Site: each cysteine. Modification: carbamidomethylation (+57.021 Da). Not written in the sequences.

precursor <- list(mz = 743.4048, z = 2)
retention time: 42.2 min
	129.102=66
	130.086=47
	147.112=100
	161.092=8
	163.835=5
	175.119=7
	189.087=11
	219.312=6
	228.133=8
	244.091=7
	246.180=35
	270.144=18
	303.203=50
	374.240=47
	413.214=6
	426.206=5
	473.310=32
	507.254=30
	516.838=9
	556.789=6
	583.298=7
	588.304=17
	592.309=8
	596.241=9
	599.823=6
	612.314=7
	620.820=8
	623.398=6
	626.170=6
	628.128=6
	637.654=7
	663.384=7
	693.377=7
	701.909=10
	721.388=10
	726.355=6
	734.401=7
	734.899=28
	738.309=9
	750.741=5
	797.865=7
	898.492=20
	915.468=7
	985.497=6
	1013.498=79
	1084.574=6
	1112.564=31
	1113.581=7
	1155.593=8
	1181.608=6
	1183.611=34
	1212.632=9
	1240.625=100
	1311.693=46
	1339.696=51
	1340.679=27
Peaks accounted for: 147.11 y1 +K, 246.18 y2 +V, 303.20 y3 +G, 374.24 y4 +A, 473.31 y5 +V, 898.49 y9, 599.82 y12²⁺ +GSR, 189.09 b2 +TS, 588.30 b6, 1013.50 b10, 507.25 b10²⁺, 1112.56 b11 +V, 556.79 b11²⁺, 1183.61 b12 +A, 592.31 b12²⁺, 1240.63 b13 +G, 620.82 b13²⁺, 1339.70 b14 +V, 129.10 y1-H2O, 130.09 y1-NH3, 1181.61 y12-NH3, 270.14 b3-H2O, 583.30 b12-H2O²⁺, 612.31 b13-NH3²⁺, 161.09 a2, 1084.57 a11, 1212.63 a13, 1311.69 a14, 734.40 parent-H2O²⁺, 734.90 parent-NH3²⁺, 228.13 int. VAG
Peptide: TSVGSRPQAEVAGVK
Probability: 99%
Competing matches: none
Modified residues: none
Formula: C62H108N20O22
Theoretical neutral mass: 1484.7947 Da
Precursor error: +0.2 ppm
Share of listed intensity explained: 83%
Cleavages seen: 8 of 14
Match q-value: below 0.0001
Species: Mus musculus
Precursor neutral mass: 1484.795 Da

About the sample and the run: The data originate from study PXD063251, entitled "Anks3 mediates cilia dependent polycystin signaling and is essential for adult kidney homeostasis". Species: Mus musculus. The sample: strain: Pkd1 flox/flox; Pax8rtTA; TetOCre; material: primary kidney cell culture; extract: anti-Anks3 immunoprecipitate, 75 kDa gel band. The digesting enzyme was trypsin. Instrument: Q Exactive Plus.